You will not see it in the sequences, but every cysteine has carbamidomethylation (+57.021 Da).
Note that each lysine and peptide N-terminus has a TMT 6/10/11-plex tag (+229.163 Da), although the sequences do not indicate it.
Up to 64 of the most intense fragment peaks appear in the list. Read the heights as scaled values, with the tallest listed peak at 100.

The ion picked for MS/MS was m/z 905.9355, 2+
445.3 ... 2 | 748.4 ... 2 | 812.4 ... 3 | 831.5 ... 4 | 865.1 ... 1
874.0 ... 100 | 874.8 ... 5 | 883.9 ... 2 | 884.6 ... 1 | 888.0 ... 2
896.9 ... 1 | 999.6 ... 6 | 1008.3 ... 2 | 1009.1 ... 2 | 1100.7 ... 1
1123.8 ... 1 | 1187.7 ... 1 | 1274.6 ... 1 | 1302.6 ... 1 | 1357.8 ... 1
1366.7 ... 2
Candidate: CM[Oxidation]SSTPAGSIEAQAR
Posterior probability: 90%
Alternative assignments: none
PTMs: oxidation on M2
Chemical formula: C69[13C]4H124N21[15N]O27S2
Precursor error: +0.7 ppm
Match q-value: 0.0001
Neutral mass: 1809.856 Da
Order not fixed by the main ion series: C1-T5, P6-A7, G8-E11, A12-R15
Labelled peaks:
y4 445.3
y8 831.5
y10 999.6
b5 812.4
b11 1366.7

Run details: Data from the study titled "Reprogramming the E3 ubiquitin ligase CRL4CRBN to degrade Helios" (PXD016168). The origin of the sample is Homo sapiens. The sample: run type: fraction series; strain: Jurkat; material: cells; health: T-cell acute lymphoblastic leukemia cell line; time: 4 hours; tmt channels: vehicle (DMSO) x3, ALV1 1 µM, ALV2 1 µM; fraction: 11. The peptides come from proteins digested with trypsin. MS2 spectra: CID, acquired on Orbitrap Fusion Lumos. Fragment tolerance: 0.5 m/z.